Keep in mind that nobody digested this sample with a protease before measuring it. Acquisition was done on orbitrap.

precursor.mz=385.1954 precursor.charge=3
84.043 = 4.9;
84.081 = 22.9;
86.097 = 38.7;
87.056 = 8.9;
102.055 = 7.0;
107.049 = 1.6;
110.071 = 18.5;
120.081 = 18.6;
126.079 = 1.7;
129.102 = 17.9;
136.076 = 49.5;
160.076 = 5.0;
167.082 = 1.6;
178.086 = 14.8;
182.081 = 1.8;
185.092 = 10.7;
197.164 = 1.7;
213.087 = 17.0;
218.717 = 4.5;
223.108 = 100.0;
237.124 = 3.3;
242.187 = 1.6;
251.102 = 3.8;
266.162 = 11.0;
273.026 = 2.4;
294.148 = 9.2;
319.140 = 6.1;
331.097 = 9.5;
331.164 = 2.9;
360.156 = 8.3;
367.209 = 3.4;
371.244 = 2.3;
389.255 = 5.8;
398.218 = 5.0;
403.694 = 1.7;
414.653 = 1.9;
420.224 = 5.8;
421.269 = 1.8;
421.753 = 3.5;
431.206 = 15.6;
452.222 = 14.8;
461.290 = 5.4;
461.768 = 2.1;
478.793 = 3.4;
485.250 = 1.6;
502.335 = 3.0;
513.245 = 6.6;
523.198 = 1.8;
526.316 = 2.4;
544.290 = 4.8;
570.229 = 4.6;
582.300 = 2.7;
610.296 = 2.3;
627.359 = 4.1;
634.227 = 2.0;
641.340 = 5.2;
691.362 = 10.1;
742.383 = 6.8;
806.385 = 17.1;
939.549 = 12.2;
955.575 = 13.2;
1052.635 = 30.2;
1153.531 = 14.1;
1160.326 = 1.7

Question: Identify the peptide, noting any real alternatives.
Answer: KLFLEGM(ox)HY (secure, 99%)

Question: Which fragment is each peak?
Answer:
imm K-17 84.081
imm L/I 86.097
imm E 102.055
imm H 110.071
imm F 120.081
imm Y 136.076
y2^2+ 160.076
y1 182.081
b2 242.187
y2 319.140
b3-18 371.244
b3 389.255
b4 502.335
y8^2+ 513.245
y4 523.198
y5-18 634.227

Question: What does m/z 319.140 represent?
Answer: m/z 319.140 is y2: the last 2 residues (HY), charge 1+.

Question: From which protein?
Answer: Rab5 GDP/GTP exchange factor (RABGEF1, Q9UJ41), residues 161 to 169.